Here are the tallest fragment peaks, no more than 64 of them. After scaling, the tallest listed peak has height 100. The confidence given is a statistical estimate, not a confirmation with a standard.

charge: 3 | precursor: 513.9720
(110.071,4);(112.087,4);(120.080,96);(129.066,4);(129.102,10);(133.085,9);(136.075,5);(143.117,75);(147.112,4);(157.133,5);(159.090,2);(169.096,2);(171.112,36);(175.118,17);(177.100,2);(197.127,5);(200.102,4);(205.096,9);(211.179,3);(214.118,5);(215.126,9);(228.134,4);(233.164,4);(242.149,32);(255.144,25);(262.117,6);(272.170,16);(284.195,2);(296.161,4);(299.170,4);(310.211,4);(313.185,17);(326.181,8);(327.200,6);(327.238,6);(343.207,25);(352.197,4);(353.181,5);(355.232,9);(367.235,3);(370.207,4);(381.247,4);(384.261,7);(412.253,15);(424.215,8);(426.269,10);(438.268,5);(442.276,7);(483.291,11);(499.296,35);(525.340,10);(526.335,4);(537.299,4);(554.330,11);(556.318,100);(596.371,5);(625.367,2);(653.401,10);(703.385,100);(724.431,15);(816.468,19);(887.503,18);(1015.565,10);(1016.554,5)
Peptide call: AVAGLLQAIFGGVAPR
ID confidence: 0.99
Mods: none
Elemental formula: C71H118N20O18
Backbone bonds with an ion: 14 of 15
Residues whose order the peaks leave open: A1-V2
Ion assignments:
112.087 → R-NH3 immonium
120.080 → F immonium
129.066 → internal-AG
143.117 → a2
169.096 → internal-AP
171.112 → b2
175.118 → y1
177.100 → internal-FG-CO
200.102 → internal-QA
205.096 → internal-FG
214.118 → internal-GGV
228.134 → internal-VAG
242.149 → b3
255.144 → y2-NH3
262.117 → internal-FGG
272.170 → y2
284.195 → internal-GLL
299.170 → b4
313.185 → internal-LQA
326.181 → y3-NH3
343.207 → y3
352.197 → y7 2+
355.232 → internal-LLQ
384.261 → a5
412.253 → b5
426.269 → internal-LLQA
442.276 → y4
499.296 → y5
525.340 → b6
556.318 → y6
653.401 → b7
703.385 → y7
724.431 → b8
816.468 → y8
887.503 → y9
1015.565 → y10

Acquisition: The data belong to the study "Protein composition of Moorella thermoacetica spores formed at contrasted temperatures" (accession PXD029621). Organism of origin: Moorella thermoacetica ATCC 39073. Experimental condition: strain: ATCC 39073; material: spores; treatment: sporulation at 55 °C; medium: meat liver agar; extract: total spore protein extract. Proteins were proteolysed with trypsin. The fragmentation method was HCD, and the measurements were made on Exactive Plus.